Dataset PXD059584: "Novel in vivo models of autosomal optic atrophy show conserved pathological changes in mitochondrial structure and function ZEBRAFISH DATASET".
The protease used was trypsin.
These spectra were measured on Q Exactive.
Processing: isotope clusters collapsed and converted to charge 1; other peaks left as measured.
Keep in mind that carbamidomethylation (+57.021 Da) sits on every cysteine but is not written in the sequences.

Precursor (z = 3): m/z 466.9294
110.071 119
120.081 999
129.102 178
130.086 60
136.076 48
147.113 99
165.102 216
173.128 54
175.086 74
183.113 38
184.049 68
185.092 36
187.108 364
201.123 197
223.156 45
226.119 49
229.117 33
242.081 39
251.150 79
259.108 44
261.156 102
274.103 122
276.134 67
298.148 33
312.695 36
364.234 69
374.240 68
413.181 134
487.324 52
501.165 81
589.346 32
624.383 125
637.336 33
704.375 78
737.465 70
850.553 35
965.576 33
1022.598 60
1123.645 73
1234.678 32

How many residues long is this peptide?
Residue count: 12.

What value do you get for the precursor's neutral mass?
In daltons, 1397.766, from (m/z − 1.00728) × 3.

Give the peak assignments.
- y1, 147.113
- y2, 261.156
- y3, 374.240
- y4, 487.324
- y5, 624.383
- y5^2, 312.695
- y6, 737.465
- y7, 850.553
- y8, 965.576
- y9, 1022.598
- y10, 1123.645
- b2, 276.134
- y1-H2O, 129.102
- y1-NH3, 130.086
- b2-NH3, 259.108
- DI-CO internal, 201.123
- IH-CO internal, 223.156
- DI internal, 229.117
- IH internal, 251.150
- TGD internal, 274.103
- IIH internal, 364.234
- Imm-H, 110.071
- Imm-F, 120.081

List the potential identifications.
  FQTGDIIHIINK (prob. 99%)

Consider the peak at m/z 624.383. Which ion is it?
Ion y5 is the peak at m/z 624.383: the last 5 residues (HIINK), charge 1+.

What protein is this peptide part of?
55 kDa erythrocyte membrane protein (mpp1, Q6NWY1), residues 188 to 199.

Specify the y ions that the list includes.
y1, y2, y3, y4, y5, y6, y7, y8, y9 and y10.